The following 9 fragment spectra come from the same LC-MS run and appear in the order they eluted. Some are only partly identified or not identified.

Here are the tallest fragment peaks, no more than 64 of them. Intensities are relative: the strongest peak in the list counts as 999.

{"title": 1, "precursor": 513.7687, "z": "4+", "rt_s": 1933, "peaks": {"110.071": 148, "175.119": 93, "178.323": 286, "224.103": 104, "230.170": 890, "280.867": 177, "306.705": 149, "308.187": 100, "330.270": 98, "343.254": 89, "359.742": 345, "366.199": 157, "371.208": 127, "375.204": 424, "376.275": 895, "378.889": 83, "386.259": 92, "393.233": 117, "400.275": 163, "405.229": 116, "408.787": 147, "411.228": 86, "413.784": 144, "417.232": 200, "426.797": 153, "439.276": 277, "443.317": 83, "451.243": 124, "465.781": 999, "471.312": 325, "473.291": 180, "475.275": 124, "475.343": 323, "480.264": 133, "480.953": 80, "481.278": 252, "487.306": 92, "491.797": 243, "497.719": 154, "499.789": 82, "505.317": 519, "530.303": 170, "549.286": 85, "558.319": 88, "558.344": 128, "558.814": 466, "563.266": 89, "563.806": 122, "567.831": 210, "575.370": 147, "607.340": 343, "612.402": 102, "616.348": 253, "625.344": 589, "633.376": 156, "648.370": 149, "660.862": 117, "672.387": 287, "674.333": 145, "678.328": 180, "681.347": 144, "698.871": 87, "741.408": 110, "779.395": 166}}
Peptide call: (tmt)-YSES(ph)VK(tmt)DAQEK(tmt) as its M+1 isotope, 0.95
Modifications: a TMT 6/10/11-plex tag on the N-terminus, phosphorylation on S4, a TMT 6/10/11-plex tag on K6 and a TMT 6/10/11-plex tag on K11
Explained intensity: 34%
Neutral mass: 2051.046 Da (M+1 peak)
Stretches of unproven order: E3-D7
Fragment ions:
376.275: y1
230.170: whole tag
625.344: b7-H3PO4^2
505.317: y2
672.387: K(tmt)DAQ internal
616.348: y3-NH3
567.831: b6-H3PO4^2
678.328: b4-H3PO4
633.376: y3
674.333: b7^2
480.264: b2
660.862: b8-H3PO4^2
393.233: b1
308.187: y3-H2O^2
487.306: y2-H2O

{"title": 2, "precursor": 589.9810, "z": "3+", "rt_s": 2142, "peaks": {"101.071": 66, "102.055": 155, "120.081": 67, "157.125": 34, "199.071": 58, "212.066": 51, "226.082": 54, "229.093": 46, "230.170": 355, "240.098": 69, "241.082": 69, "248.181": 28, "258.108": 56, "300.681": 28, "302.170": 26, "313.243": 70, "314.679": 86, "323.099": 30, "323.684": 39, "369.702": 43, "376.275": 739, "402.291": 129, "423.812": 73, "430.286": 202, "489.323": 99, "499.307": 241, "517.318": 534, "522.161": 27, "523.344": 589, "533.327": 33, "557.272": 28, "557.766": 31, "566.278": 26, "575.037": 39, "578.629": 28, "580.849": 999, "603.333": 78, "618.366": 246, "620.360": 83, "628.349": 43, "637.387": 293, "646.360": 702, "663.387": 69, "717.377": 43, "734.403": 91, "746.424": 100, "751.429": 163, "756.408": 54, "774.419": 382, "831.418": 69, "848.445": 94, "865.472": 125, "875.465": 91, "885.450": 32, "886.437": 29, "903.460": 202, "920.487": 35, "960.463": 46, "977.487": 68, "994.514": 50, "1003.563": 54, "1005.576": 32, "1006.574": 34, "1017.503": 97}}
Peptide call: (tmt)-K(lac)SEQENNNFK(tmt), 0.75
Neutral mass: 1766.921 Da
Fragment ions:
376.275: y1
646.360: b3
523.344: y2
517.318: b2
774.419: b4
230.170: whole tag
637.387: y3
618.366: a3
499.307: b2-H2O
430.286: b1
903.460: b5
751.429: y4
102.055: imm(E)
402.291: a1
865.472: y5
746.424: a4
489.323: a2
1017.503: b6
848.445: y5-NH3
734.403: y4-NH3
875.465: a5
314.679: b3-H2O^2
620.360: y3-NH3
240.098: EQ-H2O internal
977.487: y6-NH3
120.081: imm(F)
101.071: imm(Q)
258.108: EQ internal
756.408: b4-H2O
994.514: y6
229.093: NN internal
628.349: b3-H2O
323.684: b3^2
885.450: b5-H2O
557.766: b7-NH3^2
886.437: b5-NH3
557.272: b7-H2O^2
566.278: b7^2

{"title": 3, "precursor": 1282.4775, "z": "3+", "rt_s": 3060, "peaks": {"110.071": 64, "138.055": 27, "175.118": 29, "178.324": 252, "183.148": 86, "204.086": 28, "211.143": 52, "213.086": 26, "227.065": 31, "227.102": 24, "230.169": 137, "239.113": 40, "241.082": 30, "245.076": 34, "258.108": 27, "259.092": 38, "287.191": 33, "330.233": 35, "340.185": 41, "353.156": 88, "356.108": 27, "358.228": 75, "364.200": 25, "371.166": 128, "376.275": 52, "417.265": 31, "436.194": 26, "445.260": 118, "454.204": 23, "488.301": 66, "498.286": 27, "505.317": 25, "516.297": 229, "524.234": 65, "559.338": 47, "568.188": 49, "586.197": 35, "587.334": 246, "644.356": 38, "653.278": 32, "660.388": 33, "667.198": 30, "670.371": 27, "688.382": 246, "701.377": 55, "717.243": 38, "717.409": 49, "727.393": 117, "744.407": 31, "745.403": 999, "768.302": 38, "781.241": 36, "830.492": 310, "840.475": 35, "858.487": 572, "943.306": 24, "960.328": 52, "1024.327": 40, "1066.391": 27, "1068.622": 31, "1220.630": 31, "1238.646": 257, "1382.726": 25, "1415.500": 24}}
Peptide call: (tmt)-GASAATGIPLES(ph)DEDS(ph)NDNDNDLENENC(mmts)M(ox)HTN as its M+2 isotope, 0.65 or (tmt)-GASAATGIPLES(ph)DEDS(ph)N(deam)DNDNDLENENC(mmts)M(ox)HTN as its M+1 isotope, 0.10 or (tmt)-GASAATGIPLES(ph)DEDS(ph)NDN(deam)DNDLENENC(mmts)M(ox)HTN as its M+1 isotope, 0.05 or (tmt)-GASAATGIPLES(ph)DEDS(ph)NDNDN(deam)DLENENC(mmts)M(ox)HTN as its M+1 isotope, 0.05
Deamidation and a 13C precursor both add about 1 Da.
Neutral mass: 3844.411 Da (M+2 peak)
Fragment ions (first sequence):
745.403: b7
858.487: b8
830.492: a8
688.382: b6
587.334: b5
516.297: b4
230.169: whole tag
371.166: y3
445.260: b3
727.393: b7-H2O
353.156: y3-H2O
183.148: IP-CO internal
358.228: b2
488.301: a4
110.071: imm(H)
960.328: y8-CH4SO
211.143: IP internal
717.409: a7
568.188: y9-H2O^2
559.338: a5
340.185: PLE internal
1024.327: y8
239.113: HT internal
717.243: y6-CH4SO
781.241: y6
330.233: a2
840.475: b8-H2O
245.076: DE internal
660.388: a6
287.191: b1
1068.622: b10
227.065: DE-H2O internal
417.265: a3
667.198: y5
670.371: b6-H2O
498.286: b4-H2O
454.204: y4-CH4SO

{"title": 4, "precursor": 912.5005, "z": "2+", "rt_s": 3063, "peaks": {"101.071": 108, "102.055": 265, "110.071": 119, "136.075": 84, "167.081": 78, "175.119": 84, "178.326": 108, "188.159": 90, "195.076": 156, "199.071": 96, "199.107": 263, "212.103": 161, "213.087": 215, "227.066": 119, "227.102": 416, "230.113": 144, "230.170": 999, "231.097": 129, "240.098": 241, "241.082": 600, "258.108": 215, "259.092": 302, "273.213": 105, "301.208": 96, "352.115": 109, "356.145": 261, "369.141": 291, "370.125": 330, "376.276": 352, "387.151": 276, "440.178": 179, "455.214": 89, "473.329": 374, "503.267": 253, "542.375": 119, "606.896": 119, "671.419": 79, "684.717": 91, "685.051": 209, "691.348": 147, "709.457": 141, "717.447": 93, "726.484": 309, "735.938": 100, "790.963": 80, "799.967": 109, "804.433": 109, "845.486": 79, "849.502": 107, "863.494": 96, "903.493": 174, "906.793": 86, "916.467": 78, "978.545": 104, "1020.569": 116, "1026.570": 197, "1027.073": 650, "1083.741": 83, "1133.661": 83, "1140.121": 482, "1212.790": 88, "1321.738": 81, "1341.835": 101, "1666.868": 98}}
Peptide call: (tmt)-ASDTSITW(ox)NNLK(tmt), 0.40
Neutral mass: 1822.986 Da
Fragment ions:
230.170: whole tag
376.276: y1
503.267: b3
903.493: p-H2O^2
691.348: b5
1020.569: y6
804.433: b6
273.213: a1
301.208: b1
717.447: y4
1133.661: y7
1321.738: y9

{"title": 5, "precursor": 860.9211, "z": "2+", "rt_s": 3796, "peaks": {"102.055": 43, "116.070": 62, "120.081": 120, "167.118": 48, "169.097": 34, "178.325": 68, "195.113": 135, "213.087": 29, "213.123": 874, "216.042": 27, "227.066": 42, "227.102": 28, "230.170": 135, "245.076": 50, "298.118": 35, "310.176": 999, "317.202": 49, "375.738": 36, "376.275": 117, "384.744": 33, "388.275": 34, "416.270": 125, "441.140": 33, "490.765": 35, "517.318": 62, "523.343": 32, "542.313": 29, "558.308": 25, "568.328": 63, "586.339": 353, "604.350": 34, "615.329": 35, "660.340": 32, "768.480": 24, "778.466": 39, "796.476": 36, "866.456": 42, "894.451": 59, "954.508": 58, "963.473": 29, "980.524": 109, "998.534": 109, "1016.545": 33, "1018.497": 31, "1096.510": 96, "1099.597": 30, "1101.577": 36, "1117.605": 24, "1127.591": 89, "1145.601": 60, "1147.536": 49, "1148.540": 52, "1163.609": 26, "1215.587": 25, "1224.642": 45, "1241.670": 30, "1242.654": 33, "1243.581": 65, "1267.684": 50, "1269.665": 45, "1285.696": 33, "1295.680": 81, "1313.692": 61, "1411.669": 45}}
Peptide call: (tmt)-SVTS(ph)PISDFPAPPP, 0.95
Modifications: a TMT 6/10/11-plex tag on the N-terminus and phosphorylation on S4
Explained intensity: 67%
Neutral mass: 1719.828 Da
Stretches of unproven order: S4-I6, S7-D8, P10-A11
Fragment ions:
310.176: y3
213.123: y2
586.339: b4-H3PO4
195.113: y2-H2O
230.170: whole tag
416.270: b2
120.081: imm(F)
998.534: b8-H3PO4
1096.510: b8
1243.581: b9
116.070: y1
517.318: b3
1313.692: b11-H3PO4
1145.601: b9-H3PO4
894.451: b6
317.202: b1
1411.669: b11
866.456: a6
796.476: b6-H3PO4
169.097: PA internal
388.275: a2
1242.654: b10-H3PO4
963.473: b7-H2O
1215.587: a9

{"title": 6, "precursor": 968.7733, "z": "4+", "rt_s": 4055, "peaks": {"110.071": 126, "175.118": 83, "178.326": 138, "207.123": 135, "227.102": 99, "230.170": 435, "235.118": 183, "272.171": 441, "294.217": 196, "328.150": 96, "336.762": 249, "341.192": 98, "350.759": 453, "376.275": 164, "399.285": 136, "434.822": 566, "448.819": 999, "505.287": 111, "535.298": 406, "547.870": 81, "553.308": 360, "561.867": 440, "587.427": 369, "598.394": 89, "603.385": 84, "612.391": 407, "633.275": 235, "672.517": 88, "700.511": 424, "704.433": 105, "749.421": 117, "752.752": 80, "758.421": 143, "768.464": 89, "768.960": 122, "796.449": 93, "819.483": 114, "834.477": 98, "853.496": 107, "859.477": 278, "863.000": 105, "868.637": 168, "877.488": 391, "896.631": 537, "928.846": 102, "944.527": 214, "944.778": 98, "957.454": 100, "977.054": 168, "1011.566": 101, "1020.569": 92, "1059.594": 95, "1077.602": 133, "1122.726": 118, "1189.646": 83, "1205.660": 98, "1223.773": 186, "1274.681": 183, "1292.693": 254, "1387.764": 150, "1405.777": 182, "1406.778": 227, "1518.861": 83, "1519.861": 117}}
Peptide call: (tmt)-K(tmt)IPVPETPSQ(deam)TSLDS(ph)PHLLSQSLPLNPPSPR, 0.50 or (tmt)-K(tmt)IPVPETPSQTSLDS(ph)PHLLSQSLPLNPPSPR as its M+1 isotope, 0.20 or (tmt)-K(tmt)IPVPETPSQTS(ph)LDSPHLLSQSLPLNPPSPR as its M+1 isotope, 0.10 or (tmt)-K(tmt)IPVPETPSQT(ph)SLDSPHLLSQSLPLNPPSPR as its M+1 isotope, 0.05
Neutral mass: 3871.064 Da
Fragment ions (first sequence):
448.819: b4^2
896.631: b4
350.759: b2^2
272.171: y2
561.867: b6^2
230.170: whole tag
700.511: b2
612.391: b7^2
535.298: y5-H2O
877.488: y8
587.427: b1
553.308: y5
859.477: y8-H2O
1292.693: y12
1406.778: y13 iso1
294.217: b1^2
1223.773: b7
1274.681: y12-H2O
235.118: PH internal
1405.777: y13
868.637: a4
977.054: b14^2
1387.764: y13-H2O
399.285: b3^2
207.123: PH-CO internal
1077.602: y10
110.071: imm(H)
768.960: b10^2
1122.726: b6
1519.861: b10-NH3
819.483: b11^2
704.433: b9^2
863.000: b12^2
1011.566: b15-H3PO4^2
227.102: PE internal
341.192: y3-H2O
1205.660: y11
328.150: PET internal
1059.594: y10-H2O
672.517: a2
603.385: b7-H2O^2
1518.861: y14
175.118: y1

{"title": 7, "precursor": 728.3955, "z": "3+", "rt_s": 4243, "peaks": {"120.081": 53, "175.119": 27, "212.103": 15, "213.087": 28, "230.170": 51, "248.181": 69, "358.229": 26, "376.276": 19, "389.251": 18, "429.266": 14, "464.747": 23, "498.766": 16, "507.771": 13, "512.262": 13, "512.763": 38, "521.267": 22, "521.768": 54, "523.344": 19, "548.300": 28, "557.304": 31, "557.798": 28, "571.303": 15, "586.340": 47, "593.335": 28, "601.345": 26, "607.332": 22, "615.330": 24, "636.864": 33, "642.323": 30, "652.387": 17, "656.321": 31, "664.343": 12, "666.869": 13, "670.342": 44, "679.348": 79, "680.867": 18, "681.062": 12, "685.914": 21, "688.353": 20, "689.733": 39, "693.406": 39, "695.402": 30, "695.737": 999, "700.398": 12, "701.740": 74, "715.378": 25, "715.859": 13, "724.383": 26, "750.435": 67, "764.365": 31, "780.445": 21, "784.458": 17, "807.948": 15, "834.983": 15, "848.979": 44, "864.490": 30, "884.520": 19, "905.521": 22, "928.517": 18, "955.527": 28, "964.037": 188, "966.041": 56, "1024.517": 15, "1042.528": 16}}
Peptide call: (tmt)-QLDEK(tmt)EALIS(ph)Q(deam)LTR, 0.80
Neutral mass: 2182.165 Da
Fragment ions:
695.737: p-H3PO4^3
750.435: y11-H3PO4^2
230.170: whole tag
586.340: b3
848.979: b11-H3PO4^2
693.406: b8^2
636.864: b7^2
864.490: y13-H3PO4^2
175.119: y1
601.345: b6^2
358.229: b1
715.378: b4
905.521: b12-H3PO4^2
685.914: y10-H3PO4^2
884.520: y8-H3PO4
389.251: y3
784.458: b10-H3PO4^2
807.948: y12-H3PO4^2
700.398: y6-H3PO4

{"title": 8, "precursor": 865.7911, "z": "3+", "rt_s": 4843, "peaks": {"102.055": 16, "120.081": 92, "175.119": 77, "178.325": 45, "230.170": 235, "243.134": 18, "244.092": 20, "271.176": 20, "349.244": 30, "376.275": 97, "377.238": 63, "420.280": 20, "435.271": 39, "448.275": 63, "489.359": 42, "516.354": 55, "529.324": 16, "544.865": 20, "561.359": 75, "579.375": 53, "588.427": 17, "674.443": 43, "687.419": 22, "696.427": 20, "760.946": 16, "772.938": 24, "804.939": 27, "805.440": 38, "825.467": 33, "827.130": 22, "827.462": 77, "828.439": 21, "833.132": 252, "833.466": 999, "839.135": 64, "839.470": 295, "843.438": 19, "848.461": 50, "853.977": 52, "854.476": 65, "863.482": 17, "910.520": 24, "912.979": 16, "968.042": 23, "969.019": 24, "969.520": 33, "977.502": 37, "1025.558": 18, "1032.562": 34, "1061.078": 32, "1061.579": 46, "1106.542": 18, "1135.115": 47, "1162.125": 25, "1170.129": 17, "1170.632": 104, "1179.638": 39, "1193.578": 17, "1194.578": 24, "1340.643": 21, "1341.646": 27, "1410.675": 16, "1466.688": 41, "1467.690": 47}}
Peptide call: (tmt)-FALLK(tmt)GSFS(ph)EQ(deam)GINEFLR, 0.90
Modifications: a TMT 6/10/11-plex tag on the N-terminus, a TMT 6/10/11-plex tag on K5, phosphorylation on S9 and deamidation on Q11
Explained intensity: 43%
Neutral mass: 2594.351 Da
Stretches of unproven order: S7-S9, G12-E15, F16-L17
Fragment ions:
833.132: p-H3PO4^3
230.170: whole tag
120.081: imm(F)
175.119: y1
561.359: b3
854.476: b12-H3PO4^2 iso1
377.238: b1
448.275: b2
516.354: b5^2
579.375: b7-H2O^2
853.977: b12-H3PO4^2
848.461: y7
1467.690: y13-H3PO4 iso1
1061.579: y17-H3PO4^2 iso1
674.443: b4
1466.688: y13-H3PO4
435.271: y3
977.502: y8
969.520: y15-H3PO4^2 iso1
825.467: b11-H3PO4^2
1061.078: y17-H3PO4^2
349.244: a1
969.019: y15-H3PO4^2
910.520: b13-H3PO4^2
544.865: b6^2
420.280: a2
271.176: y2-NH3
696.427: b9-H3PO4^2
1025.558: y16-H3PO4^2
1106.542: y9
760.946: b10-H3PO4^2
102.055: imm(E)

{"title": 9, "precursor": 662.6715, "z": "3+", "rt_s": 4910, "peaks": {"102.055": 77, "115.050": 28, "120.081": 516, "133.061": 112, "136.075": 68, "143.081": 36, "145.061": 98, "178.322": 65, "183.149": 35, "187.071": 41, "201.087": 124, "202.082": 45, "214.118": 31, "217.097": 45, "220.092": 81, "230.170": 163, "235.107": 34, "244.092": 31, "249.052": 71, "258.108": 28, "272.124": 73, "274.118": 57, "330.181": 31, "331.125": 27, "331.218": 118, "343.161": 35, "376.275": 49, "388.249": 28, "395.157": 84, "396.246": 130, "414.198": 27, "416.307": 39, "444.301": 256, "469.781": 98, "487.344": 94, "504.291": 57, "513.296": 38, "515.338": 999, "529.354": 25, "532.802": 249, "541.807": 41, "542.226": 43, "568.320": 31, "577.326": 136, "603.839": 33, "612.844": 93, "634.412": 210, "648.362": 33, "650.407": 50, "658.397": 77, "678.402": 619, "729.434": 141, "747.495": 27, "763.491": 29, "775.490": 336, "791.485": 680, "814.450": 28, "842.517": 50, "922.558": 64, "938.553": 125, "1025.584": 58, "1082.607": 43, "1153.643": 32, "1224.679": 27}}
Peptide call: (tmt)-TLAYLFSGAAAAAEAESGG, 0.99
Modifications: a TMT 6/10/11-plex tag on the N-terminus
Explained intensity: 65%
Neutral mass: 1984.993 Da
Stretches of unproven order: A11-E16
Fragment ions:
515.338: b3
791.485: b5
678.402: b4
120.081: imm(F)
444.301: b2
230.170: whole tag
938.553: b6
201.087: AE internal
331.218: b1
133.061: y2
145.061: SG internal
487.344: a3
220.092: y3
102.055: imm(E)
272.124: AAE internal
136.075: imm(Y)
1025.584: b7
650.407: a4
202.082: y3-H2O
1082.607: b8
416.307: a2
143.081: AA internal
343.161: AAAE internal
235.107: AY internal
1153.643: b9
214.118: AAA internal
763.491: a5
115.050: y2-H2O
1224.679: b10
331.125: y4-H2O

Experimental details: The sample was taken from Mus musculus. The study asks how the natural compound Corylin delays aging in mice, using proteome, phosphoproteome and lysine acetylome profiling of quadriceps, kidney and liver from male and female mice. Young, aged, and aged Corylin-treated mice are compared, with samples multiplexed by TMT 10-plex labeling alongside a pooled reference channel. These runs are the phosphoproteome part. Recorded for this sample: strain: C57BL/6J; material: quadriceps muscle; extract: TiO2 phosphopeptide enrichment (acetyl-lysine flow-through); sex: female; mixed groups: young, aged, aged + Corylin, pooled reference. Protein digestion was performed with trypsin. The peptides were measured on Orbitrap Fusion Lumos.